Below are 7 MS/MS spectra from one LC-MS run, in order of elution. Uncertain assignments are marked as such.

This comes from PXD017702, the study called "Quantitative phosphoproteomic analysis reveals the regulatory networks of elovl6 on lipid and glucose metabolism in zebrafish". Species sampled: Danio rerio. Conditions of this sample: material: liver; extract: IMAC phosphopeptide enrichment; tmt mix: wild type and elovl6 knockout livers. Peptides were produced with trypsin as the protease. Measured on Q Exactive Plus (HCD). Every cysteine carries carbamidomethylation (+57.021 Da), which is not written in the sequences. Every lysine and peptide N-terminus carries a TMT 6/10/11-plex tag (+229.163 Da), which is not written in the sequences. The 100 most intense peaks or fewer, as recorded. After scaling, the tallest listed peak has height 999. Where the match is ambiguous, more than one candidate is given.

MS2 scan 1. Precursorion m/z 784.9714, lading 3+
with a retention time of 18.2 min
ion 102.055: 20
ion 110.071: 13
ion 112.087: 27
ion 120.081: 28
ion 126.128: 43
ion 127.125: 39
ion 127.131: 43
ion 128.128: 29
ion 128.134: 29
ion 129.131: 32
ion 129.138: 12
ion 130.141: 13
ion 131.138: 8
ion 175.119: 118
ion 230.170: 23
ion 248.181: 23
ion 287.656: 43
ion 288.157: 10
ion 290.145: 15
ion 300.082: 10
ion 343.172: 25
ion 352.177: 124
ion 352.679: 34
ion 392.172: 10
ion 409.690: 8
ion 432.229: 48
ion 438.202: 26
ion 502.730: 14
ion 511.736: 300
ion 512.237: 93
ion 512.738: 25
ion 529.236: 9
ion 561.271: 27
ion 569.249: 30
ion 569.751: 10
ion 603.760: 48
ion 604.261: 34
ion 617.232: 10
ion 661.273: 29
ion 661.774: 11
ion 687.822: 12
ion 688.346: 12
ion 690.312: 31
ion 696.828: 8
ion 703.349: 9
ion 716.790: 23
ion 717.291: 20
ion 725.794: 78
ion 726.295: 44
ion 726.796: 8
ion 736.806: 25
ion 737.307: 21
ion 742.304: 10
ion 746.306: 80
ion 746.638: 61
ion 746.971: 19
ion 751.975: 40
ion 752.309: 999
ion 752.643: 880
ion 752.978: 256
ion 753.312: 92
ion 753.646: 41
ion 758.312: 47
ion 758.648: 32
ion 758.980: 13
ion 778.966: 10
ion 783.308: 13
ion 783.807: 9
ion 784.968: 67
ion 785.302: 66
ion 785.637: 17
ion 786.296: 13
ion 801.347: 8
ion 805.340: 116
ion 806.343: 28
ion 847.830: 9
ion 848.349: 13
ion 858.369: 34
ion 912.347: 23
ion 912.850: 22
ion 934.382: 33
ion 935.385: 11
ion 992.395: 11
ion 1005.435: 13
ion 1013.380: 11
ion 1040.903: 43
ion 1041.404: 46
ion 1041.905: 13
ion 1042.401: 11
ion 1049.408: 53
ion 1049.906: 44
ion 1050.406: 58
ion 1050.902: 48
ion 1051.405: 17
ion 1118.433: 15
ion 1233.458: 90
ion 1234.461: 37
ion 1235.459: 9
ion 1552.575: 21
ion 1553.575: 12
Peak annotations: y1 +R (175.119), y2 +D (290.145), y4^2 +QR (287.656), y5 +E (703.349), y5^2 (352.177), y6^2 +D (409.690), y7^2 +G (438.202), y8^2 +F (511.736), y9^2 +D (569.249), b2 +SD (432.229), b3 +E (561.271), b4 +E (690.312), b5 +D (805.340), b6 +E (934.382), b7 +D (1049.408), y5-H2O^2 (343.172), y6-NH3 (801.347), y7-NH3 (858.369), y8-NH3 (1005.435), y8-H2O^2 (502.730), y10-H3PO4^2 (603.760), y11-H3PO4^2 (661.273), y12-H3PO4^2 (725.794), y13-H3PO4^2 (783.308), y14-H3PO4^2 (847.830), y15-H3PO4^2 (912.347), b8-H3PO4 (1118.433), b9-H3PO4 (1233.458), b12-H3PO4 (1552.575), b16-H3PO4^2 (1040.903), p-H3PO4^3 (752.309), p-H2O^3 (778.966), p^3 (784.968), internal DEQR (529.236), Imm-E (102.055), Imm-R-NH3 (112.087), Imm-F (120.081), cleaved tag (230.170), tag reporter (126.128), tag reporter (127.125), tag reporter (127.131), tag reporter (128.128), tag reporter (128.134), tag reporter (129.131), tag reporter (129.138), tag reporter (130.141), tag reporter (131.138), y4^2 13C (288.157), y5^2 13C (352.679), y8^2 13C (512.237), y8^2 13C2 (512.738), y9^2 13C (569.751), y10-H3PO4^2 13C (604.261), y11-H3PO4^2 13C (661.774), y12-H3PO4^2 13C (726.295), y12-H3PO4^2 13C2 (726.796), p-H3PO4^3 13C (752.643), p-H3PO4^3 13C2 (752.978), p-H3PO4^3 13C3 (753.312), y13-H3PO4^2 13C (783.807), p^3 13C (785.302), p^3 13C2 (785.637), b5 13C (806.343), y15-H3PO4^2 13C (912.850), b6 13C (935.385), b16-H3PO4^2 13C (1041.404), b16-H3PO4^2 13C2 (1041.905), b16-H3PO4^2 13C3 (1042.401), b7 13C (1050.406), b7 13C2 (1051.405), b9-H3PO4 13C (1234.461), b9-H3PO4 13C2 (1235.459), b12-H3PO4 13C (1553.575)
Rank 1: SDEEDEDS(ph)DFGDEQRDR - 0.99
Theoretical neutral mass: 2351.8866 Da
Mass error: +2.5 ppm
Explained intensity: 88%
Backbone bonds with an ion: 14 of 16
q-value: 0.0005

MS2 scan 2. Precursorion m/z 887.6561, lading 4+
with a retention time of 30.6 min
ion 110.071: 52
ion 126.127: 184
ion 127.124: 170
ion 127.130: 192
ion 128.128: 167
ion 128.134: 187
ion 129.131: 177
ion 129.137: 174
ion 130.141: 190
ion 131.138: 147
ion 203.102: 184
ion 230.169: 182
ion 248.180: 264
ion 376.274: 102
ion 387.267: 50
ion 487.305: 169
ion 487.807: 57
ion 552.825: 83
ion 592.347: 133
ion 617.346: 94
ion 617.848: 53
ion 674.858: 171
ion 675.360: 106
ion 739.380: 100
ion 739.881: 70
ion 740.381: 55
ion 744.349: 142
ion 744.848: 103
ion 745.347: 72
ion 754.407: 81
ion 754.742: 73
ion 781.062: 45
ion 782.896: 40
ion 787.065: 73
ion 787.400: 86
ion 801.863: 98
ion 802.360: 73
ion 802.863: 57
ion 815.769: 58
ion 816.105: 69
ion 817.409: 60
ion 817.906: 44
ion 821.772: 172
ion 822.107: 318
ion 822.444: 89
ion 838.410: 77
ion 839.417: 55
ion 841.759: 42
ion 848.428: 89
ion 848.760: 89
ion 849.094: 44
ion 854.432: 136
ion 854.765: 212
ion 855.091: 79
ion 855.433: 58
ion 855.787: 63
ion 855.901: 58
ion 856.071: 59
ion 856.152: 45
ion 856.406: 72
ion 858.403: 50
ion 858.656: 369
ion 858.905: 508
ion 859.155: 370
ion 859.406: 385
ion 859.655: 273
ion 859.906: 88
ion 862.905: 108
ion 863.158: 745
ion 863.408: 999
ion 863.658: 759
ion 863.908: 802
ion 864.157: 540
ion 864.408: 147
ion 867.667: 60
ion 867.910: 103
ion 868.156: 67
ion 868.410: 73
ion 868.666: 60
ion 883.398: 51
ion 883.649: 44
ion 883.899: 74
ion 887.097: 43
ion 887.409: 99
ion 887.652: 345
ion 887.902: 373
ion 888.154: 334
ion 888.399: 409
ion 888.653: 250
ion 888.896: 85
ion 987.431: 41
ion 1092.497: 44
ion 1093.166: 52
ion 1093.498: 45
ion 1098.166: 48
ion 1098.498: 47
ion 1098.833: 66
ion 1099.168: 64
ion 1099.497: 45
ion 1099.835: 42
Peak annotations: y1 +K (376.274), y3 +SE (592.347), y5 +MD (838.410), y10^2 (744.349), y11^2 +D (801.863), b3^2 +KVS (387.267), b5^2 +AE (487.305), b6^2 +M (552.825), b7^2 +E (617.346), b8^2 +D (674.858), b9^2 +E (739.380), b10^2 +S (782.896), b11-H3PO4^2 (817.409), p-H3PO4^4 (863.158), p-NH3^4 (883.398), p^4 (887.652), cleaved tag (230.169), tag reporter (126.127), tag reporter (127.124), tag reporter (127.130), tag reporter (128.128), tag reporter (128.134), tag reporter (129.131), tag reporter (129.137), tag reporter (130.141), tag reporter (131.138), b5^2 13C (487.807), b7^2 13C (617.848), b8^2 13C (675.360), b9^2 13C (739.881), b9^2 13C2 (740.381), y10^2 13C (744.848), y10^2 13C2 (745.347), y11^2 13C (802.360), y11^2 13C2 (802.863), b11-H3PO4^2 13C (817.906), y5 13C (839.417), p-H3PO4^4 13C (863.408), p-H3PO4^4 13C2 (863.658), p-H3PO4^4 13C3 (863.908), p-NH3^4 13C (883.649), p-NH3^4 13C2 (883.899), p^4 13C (887.902), p^4 13C2 (888.154), p^4 13C3 (888.399)
Rank 1: KVSAEMEDESS(ph)VDDSYRENMDSEK - 0.95
Theoretical neutral mass: 3546.5988 Da
Mass error: -1.0 ppm
Explained intensity: 56%
Backbone bonds with an ion: 12 of 23
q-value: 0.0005

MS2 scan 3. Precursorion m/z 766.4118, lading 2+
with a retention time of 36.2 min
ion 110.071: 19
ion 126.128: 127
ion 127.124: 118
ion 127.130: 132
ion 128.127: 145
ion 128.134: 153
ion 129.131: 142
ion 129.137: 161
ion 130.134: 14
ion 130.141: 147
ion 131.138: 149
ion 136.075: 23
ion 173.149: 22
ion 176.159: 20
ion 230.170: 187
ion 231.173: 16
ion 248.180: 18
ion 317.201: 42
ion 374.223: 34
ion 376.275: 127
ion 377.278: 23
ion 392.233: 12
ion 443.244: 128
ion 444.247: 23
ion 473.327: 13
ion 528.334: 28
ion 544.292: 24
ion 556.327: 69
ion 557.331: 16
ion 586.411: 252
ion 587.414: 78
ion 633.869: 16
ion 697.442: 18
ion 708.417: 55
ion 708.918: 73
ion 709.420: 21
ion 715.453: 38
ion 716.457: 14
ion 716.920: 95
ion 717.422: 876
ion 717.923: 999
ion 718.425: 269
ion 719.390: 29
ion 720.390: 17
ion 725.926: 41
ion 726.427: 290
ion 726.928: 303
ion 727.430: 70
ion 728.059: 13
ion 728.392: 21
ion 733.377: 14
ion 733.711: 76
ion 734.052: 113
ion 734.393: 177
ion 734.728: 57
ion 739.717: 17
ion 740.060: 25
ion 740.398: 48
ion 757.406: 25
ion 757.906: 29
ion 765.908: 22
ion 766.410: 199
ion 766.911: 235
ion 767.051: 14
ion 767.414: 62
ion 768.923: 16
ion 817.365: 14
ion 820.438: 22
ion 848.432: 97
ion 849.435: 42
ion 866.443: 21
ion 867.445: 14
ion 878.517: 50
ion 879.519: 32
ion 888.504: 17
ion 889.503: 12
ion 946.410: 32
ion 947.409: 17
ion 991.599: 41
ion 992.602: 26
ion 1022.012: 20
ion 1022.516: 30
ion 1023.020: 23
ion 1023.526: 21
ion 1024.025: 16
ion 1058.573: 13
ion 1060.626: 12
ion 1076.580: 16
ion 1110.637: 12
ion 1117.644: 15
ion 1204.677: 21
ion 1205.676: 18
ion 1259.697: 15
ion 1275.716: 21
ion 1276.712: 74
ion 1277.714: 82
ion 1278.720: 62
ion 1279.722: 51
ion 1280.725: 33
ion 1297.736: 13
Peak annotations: y1 +K (376.275), y3 +PL (586.411), y4 +E (715.453), y5 +Y (878.517), y6 +I (991.599), b1 +S (317.201), b2 +G (374.223), b5 +S(ph)IY (817.365), b6 +E (946.410), y4-H2O (697.442), y7-H3PO4 (1060.626), y8-H3PO4 (1117.644), b3-H3PO4 (443.244), b4-H3PO4 (556.327), b5-H3PO4 (719.390), b6-H3PO4 (848.432), b8-H3PO4 (1058.573), p-H3PO4^2 (717.422), p-H2O^2 (757.406), p^2 (766.410), Imm-Y (136.075), cleaved tag (230.170), tag reporter (126.128), tag reporter (127.124), tag reporter (127.130), tag reporter (128.127), tag reporter (128.134), tag reporter (129.131), tag reporter (129.137), tag reporter (130.134), tag reporter (130.141), tag reporter (131.138), cleaved tag 13C (231.173), y1 13C (377.278), b3-H3PO4 13C (444.247), b4-H3PO4 13C (557.331), y3 13C (587.414), y4 13C (716.457), p-H3PO4^2 13C (717.923), p-H3PO4^2 13C2 (718.425), b5-H3PO4 13C (720.390), p-H2O^2 13C (757.906), p^2 13C (766.911), p^2 13C2 (767.414), b6-H3PO4 13C (849.435), y5 13C (879.519), b6 13C (947.409), y6 13C (992.602)
Rank 1: SGS(ph)IYEPLK - 0.99
Theoretical neutral mass: 1530.8101 Da
Mass error: -0.7 ppm
Explained intensity: 70%
Backbone bonds with an ion: 7 of 8
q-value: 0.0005

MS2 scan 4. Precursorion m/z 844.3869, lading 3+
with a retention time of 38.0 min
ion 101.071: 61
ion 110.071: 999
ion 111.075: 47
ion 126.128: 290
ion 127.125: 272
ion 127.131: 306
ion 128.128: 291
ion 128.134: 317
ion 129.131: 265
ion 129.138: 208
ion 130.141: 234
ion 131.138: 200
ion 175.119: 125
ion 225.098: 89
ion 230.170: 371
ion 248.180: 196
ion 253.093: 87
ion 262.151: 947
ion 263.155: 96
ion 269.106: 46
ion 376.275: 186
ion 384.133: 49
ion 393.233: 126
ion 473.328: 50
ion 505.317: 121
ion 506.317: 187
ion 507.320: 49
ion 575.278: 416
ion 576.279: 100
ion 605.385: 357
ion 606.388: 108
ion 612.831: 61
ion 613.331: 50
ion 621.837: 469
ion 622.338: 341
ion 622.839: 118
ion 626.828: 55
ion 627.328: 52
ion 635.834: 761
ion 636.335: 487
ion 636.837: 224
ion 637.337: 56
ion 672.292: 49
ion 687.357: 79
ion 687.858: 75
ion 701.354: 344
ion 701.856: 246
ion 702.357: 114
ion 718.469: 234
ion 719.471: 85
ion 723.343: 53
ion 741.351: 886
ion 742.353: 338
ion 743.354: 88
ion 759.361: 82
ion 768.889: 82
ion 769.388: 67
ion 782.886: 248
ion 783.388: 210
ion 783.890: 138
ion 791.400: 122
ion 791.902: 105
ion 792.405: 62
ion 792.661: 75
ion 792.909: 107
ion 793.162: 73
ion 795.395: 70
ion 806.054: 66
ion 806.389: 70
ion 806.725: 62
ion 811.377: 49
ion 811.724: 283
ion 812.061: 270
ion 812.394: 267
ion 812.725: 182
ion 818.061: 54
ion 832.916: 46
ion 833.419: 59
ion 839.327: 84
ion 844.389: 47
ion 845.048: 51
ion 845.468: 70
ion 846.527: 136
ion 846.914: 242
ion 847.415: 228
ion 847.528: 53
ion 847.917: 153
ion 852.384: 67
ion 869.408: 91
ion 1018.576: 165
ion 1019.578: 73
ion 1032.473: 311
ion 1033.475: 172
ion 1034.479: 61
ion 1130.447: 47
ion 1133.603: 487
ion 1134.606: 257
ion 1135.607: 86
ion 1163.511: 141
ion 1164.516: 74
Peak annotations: y1 +R (175.119), y2 +S (262.151), y5 +PTD (575.278), y7 +PS(ph) (839.327), y9 +YQ (1130.447), b1 +Y (393.233), b2 +L (506.317), b3 +V (605.385), b4 +I (718.469), b5 +Q (846.527), b7 +GD (1018.576), b8 +D (1133.603), b9^2 +H (635.834), b10^2 +M (701.354), b11^2 +Y (782.886), b12^2 +Q (846.914), y7-H3PO4 (741.351), y8-H3PO4 (869.408), y9-H3PO4 (1032.473), y10-H3PO4 (1163.511), b9-H2O^2 (626.828), p-H3PO4^3 (811.724), p^3 (844.389), internal DH-CO (225.098), internal DH (253.093), internal HM (269.106), internal DHM (384.133), Imm-Q (101.071), Imm-H (110.071), cleaved tag (230.170), tag reporter (126.128), tag reporter (127.125), tag reporter (127.131), tag reporter (128.128), tag reporter (128.134), tag reporter (129.131), tag reporter (129.138), tag reporter (130.141), tag reporter (131.138), Imm-H 13C (111.075), y2 13C (263.155), b2 13C (507.320), y5 13C (576.279), b3 13C (606.388), b9-H2O^2 13C (627.328), b9^2 13C (636.335), b9^2 13C2 (636.837), b9^2 13C3 (637.337), b10^2 13C (701.856), b10^2 13C2 (702.357), b4 13C (719.471), y7-H3PO4 13C (742.353), y7-H3PO4 13C2 (743.354), b11^2 13C (783.388), b11^2 13C2 (783.890), p-H3PO4^3 13C (812.061), p-H3PO4^3 13C2 (812.394), p-H3PO4^3 13C3 (812.725), b12^2 13C (847.415), b5 13C (847.528), b12^2 13C2 (847.917), b7 13C (1019.578), y9-H3PO4 13C (1033.475), y9-H3PO4 13C2 (1034.479), b8 13C (1134.606), b8 13C2 (1135.607), y10-H3PO4 13C (1164.516)
Rank 1: YLVIQGDDHMYQPS(ph)PTDSR - 0.99
Theoretical neutral mass: 2530.1402 Da
Mass error: -0.5 ppm
Explained intensity: 82%
Backbone bonds with an ion: 14 of 18
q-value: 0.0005

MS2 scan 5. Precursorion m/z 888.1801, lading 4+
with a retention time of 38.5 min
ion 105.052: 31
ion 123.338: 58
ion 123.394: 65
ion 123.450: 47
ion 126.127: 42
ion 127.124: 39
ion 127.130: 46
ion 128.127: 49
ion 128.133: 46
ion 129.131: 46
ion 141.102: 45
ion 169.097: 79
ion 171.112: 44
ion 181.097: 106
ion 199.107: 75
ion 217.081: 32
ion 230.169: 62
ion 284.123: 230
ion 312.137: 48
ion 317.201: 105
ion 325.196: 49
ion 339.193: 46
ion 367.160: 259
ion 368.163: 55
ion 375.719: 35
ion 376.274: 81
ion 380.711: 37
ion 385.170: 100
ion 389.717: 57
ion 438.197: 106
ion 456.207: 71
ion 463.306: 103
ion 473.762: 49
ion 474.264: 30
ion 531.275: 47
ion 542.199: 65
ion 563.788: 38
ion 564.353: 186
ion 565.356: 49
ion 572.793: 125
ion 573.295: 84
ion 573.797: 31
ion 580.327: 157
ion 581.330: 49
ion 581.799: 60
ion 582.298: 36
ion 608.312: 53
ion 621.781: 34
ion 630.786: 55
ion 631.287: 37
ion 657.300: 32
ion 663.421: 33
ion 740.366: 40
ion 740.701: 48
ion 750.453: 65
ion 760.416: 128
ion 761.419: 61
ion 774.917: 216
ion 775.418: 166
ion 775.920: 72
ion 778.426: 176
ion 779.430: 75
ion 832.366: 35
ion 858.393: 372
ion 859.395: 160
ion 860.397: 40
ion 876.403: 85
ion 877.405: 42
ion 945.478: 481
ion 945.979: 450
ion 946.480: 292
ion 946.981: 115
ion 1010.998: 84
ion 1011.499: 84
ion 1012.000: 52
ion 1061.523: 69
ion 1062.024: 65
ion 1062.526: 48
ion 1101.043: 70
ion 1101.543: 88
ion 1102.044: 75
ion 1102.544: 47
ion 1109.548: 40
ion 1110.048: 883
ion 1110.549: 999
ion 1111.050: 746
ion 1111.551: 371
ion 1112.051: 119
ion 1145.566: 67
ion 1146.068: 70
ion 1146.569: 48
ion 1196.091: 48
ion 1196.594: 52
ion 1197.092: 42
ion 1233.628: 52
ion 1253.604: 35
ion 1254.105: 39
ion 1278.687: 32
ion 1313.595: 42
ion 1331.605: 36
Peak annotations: y1 +K (376.274), y2 +S (463.306), y3 +T (564.353), y4 +V (663.421), y5 +S (750.453), y10 (1278.687), y12^2 +NR (774.917), y15^2 +PED (945.478), y16^2 +M (1010.998), y17^2 +T (1061.523), y18^2 +P (1110.048), y18^3 (740.366), y19^2 +A (1145.566), y20^2 +T (1196.091), y21^2 +D (1253.604), b1 +S (317.201), b6 (876.403), b11 (1331.605), y18-H2O^2 (1101.043), b4-H3PO4 (580.327), b6-H3PO4 (778.426), b6-H2O (858.393), b11-H3PO4 (1233.628), b11-H2O (1313.595), internal PA-CO (141.102), internal PA (169.097), internal PT-CO (171.112), internal PT-H2O (181.097), internal PT (199.107), internal DT (217.081), internal PAD (284.123), internal TPAD (385.170), internal PADTA (456.207), cleaved tag (230.169), tag reporter (126.127), tag reporter (127.124), tag reporter (127.130), tag reporter (128.127), tag reporter (128.133), tag reporter (129.131), y3 13C (565.356), b4-H3PO4 13C (581.330), y18^3 13C (740.701), y12^2 13C (775.418), y12^2 13C2 (775.920), b6-H3PO4 13C (779.430), b6-H2O 13C (859.395), b6-H2O 13C2 (860.397), b6 13C (877.405), y15^2 13C (945.979), y15^2 13C2 (946.480), y15^2 13C3 (946.981), y16^2 13C (1011.499), y16^2 13C2 (1012.000), y17^2 13C (1062.024), y17^2 13C2 (1062.526), y18-H2O^2 13C (1101.543), y18-H2O^2 13C2 (1102.044), y18-H2O^2 13C3 (1102.544), y18^2 13C (1110.549), y18^2 13C2 (1111.050), y18^2 13C3 (1111.551), y19^2 13C (1146.068), y19^2 13C2 (1146.569), y20^2 13C (1196.594), y20^2 13C2 (1197.092), y21^2 13C (1254.105)
Rank 1: SPPS(ph)PTPADTAPTMPEDNRPSSWASVTSK - 0.95
Theoretical neutral mass: 3548.6900 Da
Mass error: +0.4 ppm
Explained intensity: 81%
Backbone bonds with an ion: 16 of 28
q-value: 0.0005

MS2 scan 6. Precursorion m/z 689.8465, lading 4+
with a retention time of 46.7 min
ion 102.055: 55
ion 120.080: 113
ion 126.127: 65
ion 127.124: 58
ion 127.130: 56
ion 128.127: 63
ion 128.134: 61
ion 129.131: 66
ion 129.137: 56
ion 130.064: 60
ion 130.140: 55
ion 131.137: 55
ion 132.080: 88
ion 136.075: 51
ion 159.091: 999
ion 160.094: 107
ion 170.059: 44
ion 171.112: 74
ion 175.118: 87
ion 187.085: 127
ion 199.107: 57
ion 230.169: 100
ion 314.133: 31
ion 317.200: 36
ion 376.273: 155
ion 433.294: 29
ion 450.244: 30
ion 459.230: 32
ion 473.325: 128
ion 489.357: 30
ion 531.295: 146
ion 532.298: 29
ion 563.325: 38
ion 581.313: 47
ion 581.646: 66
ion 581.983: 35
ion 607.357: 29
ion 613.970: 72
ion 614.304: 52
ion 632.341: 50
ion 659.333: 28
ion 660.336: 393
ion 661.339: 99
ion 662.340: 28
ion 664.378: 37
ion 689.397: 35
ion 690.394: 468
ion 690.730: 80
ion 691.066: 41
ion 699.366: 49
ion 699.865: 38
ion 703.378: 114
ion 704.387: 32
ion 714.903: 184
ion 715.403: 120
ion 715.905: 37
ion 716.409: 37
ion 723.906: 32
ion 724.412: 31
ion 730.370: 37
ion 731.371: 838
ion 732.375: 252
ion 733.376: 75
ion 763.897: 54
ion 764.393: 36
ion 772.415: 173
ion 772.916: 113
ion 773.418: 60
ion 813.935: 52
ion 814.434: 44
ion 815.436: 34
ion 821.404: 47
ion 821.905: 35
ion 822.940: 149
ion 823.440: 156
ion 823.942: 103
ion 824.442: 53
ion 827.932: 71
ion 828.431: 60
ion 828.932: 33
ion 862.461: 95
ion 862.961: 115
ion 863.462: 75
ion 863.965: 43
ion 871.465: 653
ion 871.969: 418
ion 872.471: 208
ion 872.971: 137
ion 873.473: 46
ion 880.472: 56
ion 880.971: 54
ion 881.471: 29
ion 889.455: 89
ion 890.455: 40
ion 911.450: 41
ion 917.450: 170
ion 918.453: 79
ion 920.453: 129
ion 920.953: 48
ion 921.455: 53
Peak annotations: y1 +R (175.118), y3 +QF (450.244), y4 +I (563.325), y12^2 (763.897), y13^2 +D (821.404), y15^2 +PT (920.453), y15^3 (613.970), b1 +S (317.200), b3 +VD (531.295), b4 +E (660.336), b5 +A (731.371), b6 +W (917.450), y10-H3PO4^2 (607.357), y11-H3PO4^2 (664.378), y12-H3PO4^2 (714.903), y13-H3PO4^2 (772.415), y14-H3PO4^2 (822.940), y15-H3PO4^2 (871.465), a4 (632.341), a5 (703.378), a6 (889.455), internal PT-CO (171.112), internal PT (199.107), internal PTD (314.133), Imm-E (102.055), Imm-F (120.080), Imm-W (159.091), cleaved tag (230.169), tag reporter (126.127), tag reporter (127.124), tag reporter (127.130), tag reporter (128.127), tag reporter (128.134), tag reporter (129.131), tag reporter (129.137), tag reporter (130.140), tag reporter (131.137), Imm-W 13C (160.094), b3 13C (532.298), y15^3 13C (614.304), b4 13C (661.339), b4 13C2 (662.340), a5 13C (704.387), y12-H3PO4^2 13C (715.403), y12-H3PO4^2 13C2 (715.905), y12-H3PO4^2 13C3 (716.409), b5 13C (732.375), b5 13C2 (733.376), y12^2 13C (764.393), y13-H3PO4^2 13C (772.916), y13-H3PO4^2 13C2 (773.418), y13^2 13C (821.905), y14-H3PO4^2 13C (823.440), y14-H3PO4^2 13C2 (823.942), y14-H3PO4^2 13C3 (824.442), y15-H3PO4^2 13C (871.969), y15-H3PO4^2 13C2 (872.471), y15-H3PO4^2 13C3 (872.971), a6 13C (890.455), b6 13C (918.453), y15^2 13C (920.953), y15^2 13C2 (921.455)
Rank 1: SVDEAWPTDTNLNRVS(ph)VIQFR - 0.99
Theoretical neutral mass: 2755.3533 Da
Mass error: +1.3 ppm
Explained intensity: 75%
Backbone bonds with an ion: 10 of 20
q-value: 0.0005

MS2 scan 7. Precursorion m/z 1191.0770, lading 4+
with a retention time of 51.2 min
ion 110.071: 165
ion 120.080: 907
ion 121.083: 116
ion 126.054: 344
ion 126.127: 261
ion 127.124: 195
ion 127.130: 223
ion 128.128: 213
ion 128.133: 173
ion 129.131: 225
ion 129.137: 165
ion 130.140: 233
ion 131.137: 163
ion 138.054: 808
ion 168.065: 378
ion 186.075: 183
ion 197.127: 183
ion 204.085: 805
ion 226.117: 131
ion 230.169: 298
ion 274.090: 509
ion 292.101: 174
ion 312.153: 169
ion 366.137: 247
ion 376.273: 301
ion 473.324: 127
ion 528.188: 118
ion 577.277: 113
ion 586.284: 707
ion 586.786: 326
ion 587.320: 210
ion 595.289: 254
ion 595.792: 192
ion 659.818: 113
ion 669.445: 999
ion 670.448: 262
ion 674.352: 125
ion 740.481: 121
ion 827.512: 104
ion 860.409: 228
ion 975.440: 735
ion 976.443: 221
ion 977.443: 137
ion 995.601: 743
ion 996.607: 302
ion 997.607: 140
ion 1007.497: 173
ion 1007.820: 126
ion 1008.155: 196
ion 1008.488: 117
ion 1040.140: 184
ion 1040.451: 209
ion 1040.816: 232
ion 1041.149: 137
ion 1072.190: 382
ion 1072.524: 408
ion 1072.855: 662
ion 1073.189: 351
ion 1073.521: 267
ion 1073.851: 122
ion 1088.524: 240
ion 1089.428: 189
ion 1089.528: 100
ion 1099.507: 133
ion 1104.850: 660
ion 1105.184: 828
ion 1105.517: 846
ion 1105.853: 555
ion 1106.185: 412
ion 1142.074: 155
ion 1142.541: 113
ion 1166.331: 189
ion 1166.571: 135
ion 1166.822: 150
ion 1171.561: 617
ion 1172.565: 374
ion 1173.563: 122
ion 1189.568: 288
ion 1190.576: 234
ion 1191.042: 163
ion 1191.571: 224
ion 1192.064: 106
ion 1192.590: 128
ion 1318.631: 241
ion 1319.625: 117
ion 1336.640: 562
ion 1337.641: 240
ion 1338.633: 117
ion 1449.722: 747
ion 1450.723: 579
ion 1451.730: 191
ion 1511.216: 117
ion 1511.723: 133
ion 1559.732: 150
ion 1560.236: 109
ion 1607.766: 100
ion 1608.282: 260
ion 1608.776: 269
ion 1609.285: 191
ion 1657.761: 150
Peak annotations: y1 +K (376.273), y4 +PPV (669.445), y5 +A (740.481), y6 +S (827.512), y8 +PA (995.601), y27^3 (1040.140), y29^3 +PP (1104.850), y30^3 +I (1142.541), b3 +DLE (587.320), b4 +S (674.352), b6 +GE (860.409), b7 +D (975.440), b8 +L (1088.524), b10 +TF (1336.640), b11 +I (1449.722), y29-H3PO4^2 (1607.766), b9-H2O (1171.561), b10-H2O (1318.631), p-H3PO4^4 (1166.571), internal PV (197.127), Imm-H (110.071), Imm-F (120.080), cleaved tag (230.169), tag reporter (126.127), tag reporter (127.124), tag reporter (127.130), tag reporter (128.128), tag reporter (128.133), tag reporter (129.131), tag reporter (129.137), tag reporter (130.140), tag reporter (131.137), Imm-F 13C (121.083), y4 13C (670.448), b7 13C (976.443), b7 13C2 (977.443), y8 13C (996.607), y8 13C2 (997.607), b8 13C (1089.528), y29^3 13C (1105.184), y29^3 13C2 (1105.517), y29^3 13C3 (1105.853), p-H3PO4^4 13C (1166.822), b9-H2O 13C (1172.565), b9-H2O 13C2 (1173.563), b10-H2O 13C (1319.625), b10 13C (1337.641), b10 13C2 (1338.633), b11 13C (1450.723), b11 13C2 (1451.730)
Rank 1: DLESGEDLTFIPPPPEFANSDTEDES(ph)SVLSTHPASAPPVK - 0.30; alternatively DLESGEDLTFIPPPPEFANSDTEDESS(ph)VLSTHPASAPPVK - 0.25; alternatively DLESGEDLTFIPPPPEFANS(ph)DTEDESSVLSTHPASAPPVK - 0.20; alternatively DLESGEDLTFIPPPPEFANSDT(ph)EDESSVLSTHPASAPPVK - 0.10; alternatively something else - 0.15